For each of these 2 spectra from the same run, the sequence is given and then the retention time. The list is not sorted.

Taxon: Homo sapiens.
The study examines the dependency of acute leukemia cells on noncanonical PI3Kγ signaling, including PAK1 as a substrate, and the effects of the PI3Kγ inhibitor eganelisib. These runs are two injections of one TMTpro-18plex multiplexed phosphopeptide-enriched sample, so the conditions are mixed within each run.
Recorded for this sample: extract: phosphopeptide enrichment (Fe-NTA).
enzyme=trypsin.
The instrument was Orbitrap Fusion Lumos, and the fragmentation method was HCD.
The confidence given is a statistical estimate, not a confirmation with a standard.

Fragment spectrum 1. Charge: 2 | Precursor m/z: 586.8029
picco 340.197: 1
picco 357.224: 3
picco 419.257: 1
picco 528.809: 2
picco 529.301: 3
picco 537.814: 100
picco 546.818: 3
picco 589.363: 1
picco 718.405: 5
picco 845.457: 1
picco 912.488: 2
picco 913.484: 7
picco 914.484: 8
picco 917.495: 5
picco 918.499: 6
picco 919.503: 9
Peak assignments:
b1 419.257
b3 589.363
b4 718.405
y3-98 357.224
prec-98^2 537.814
Match: [+304.2071]-NLGELS[+79.9663]R (confidence 95%)
RT (min): 23.3

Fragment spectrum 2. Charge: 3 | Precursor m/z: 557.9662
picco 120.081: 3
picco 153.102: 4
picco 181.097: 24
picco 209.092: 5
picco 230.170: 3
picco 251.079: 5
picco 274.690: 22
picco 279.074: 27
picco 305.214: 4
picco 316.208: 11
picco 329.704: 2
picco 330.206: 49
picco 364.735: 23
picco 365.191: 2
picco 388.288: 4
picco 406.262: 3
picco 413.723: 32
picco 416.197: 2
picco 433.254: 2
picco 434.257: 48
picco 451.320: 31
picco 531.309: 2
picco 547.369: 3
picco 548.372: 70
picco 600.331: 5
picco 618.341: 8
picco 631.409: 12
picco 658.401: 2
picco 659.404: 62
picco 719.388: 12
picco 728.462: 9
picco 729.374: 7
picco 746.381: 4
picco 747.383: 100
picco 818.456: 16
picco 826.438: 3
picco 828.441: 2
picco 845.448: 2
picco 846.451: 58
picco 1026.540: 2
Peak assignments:
y1 451.320
y2 548.372
y2^2 274.690
y4 826.438
y4^2 413.723
b1 434.257
b2 531.309
b3 618.341
b4 747.383
b5 846.451
y3-98 631.409
y3-98^2 316.208
y4-98 728.462
y4-98^2 364.735
b3-18 600.331
b5-18 828.441
b7-98 1026.540
a1 406.262
a4 719.388
a5 818.456
internal PT[+79.9663]-28 251.079
internal PT[+79.9663] 279.074
whole tag 305.214
Match: [+304.2071]-EPSEVPT[+79.9663]PK[+304.2071] (confidence 99%)
RT (min): 29.5